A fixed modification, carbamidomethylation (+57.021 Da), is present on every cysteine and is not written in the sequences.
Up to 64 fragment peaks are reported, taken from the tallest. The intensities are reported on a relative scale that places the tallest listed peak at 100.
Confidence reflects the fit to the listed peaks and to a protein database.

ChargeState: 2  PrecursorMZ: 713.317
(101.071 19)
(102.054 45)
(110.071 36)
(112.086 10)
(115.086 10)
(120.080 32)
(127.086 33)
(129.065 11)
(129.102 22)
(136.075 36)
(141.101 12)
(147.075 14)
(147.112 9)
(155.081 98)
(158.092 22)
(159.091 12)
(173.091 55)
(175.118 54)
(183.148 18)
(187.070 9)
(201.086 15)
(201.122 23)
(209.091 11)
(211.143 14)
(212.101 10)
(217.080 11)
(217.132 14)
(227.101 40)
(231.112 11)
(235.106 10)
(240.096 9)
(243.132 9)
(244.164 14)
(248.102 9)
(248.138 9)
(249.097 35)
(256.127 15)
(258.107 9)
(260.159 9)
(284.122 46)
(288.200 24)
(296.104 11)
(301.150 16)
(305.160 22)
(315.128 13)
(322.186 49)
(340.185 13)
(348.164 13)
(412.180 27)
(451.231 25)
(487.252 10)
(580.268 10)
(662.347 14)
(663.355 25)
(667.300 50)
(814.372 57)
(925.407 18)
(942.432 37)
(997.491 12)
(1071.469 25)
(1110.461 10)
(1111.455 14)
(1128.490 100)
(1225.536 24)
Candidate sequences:
1. AEPGEQFSEEFR [0.99]
Modifications: none | Calculated mass: 1424.6208 Da | Bond coverage: 10 of 11 | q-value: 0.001 | Neutral mass: 1424.619 Da | Cleavage: one end was not made by the enzyme | Order not shown by the fragments: A1-E2
What each peak is: y1 = 175.12, y2 = 322.19, y3 = 451.23, y4 = 580.27, y5 = 667.30, y6 = 814.37, y7 = 942.43, y8 = 1071.47, y9 = 1128.49, y10 = 1225.54, b2 = 201.09, y1-NH3 = 158.09, y2-NH3 = 305.16, y7-NH3 = 925.41, y9-NH3 = 1111.46, a2 = 173.09, int PG-CO = 127.09, int PG = 155.08, int GE = 187.07, int EP-H2O = 209.09, int SE = 217.08, int EP = 227.10, int FS = 235.11, int EQ-H2O = 240.10, int EQ = 258.11, int EPG = 284.12, int GEQ = 315.13, int PGEQ = 412.18, Imm-Q = 101.07, Imm-E = 102.05, Imm-R-NH3 = 112.09, Imm-F = 120.08

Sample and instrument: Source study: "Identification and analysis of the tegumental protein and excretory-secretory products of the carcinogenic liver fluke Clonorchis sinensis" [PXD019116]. The study's record names Rattus norvegicus and Clonorchis sinensis. Recorded for this sample: time: adult stage. Enzyme: trypsin. The instrument was LTQ Orbitrap Elite.